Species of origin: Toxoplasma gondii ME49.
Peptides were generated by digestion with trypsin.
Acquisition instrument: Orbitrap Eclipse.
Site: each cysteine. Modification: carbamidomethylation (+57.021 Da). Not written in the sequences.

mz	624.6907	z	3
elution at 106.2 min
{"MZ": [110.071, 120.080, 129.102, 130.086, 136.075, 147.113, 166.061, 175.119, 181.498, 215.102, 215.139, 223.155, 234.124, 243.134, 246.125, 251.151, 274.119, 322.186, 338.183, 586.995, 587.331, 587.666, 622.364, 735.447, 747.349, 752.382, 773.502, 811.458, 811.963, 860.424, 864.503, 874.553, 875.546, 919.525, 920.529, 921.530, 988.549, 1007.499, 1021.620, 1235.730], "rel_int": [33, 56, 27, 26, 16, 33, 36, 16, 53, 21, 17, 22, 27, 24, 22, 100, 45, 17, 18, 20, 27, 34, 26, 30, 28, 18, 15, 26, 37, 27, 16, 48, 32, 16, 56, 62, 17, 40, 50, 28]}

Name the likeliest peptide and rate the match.
LHSWLDVFTFRPLLK (prob. 0.99)

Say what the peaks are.
251.151	b2+
120.080	immonium F
1021.620	y8+
874.553	y7+
811.963	y13++ isotope
587.666	y14+++ 2nd isotope
110.071	immonium H
147.113	y1+
1235.730	y10+
129.102	y1-H2O+
587.331	y14+++ isotope
130.086	y1-NH3+
811.458	y13++
223.155	a2+
586.995	y14+++
338.183	b3+
752.382	b6+
773.502	y6+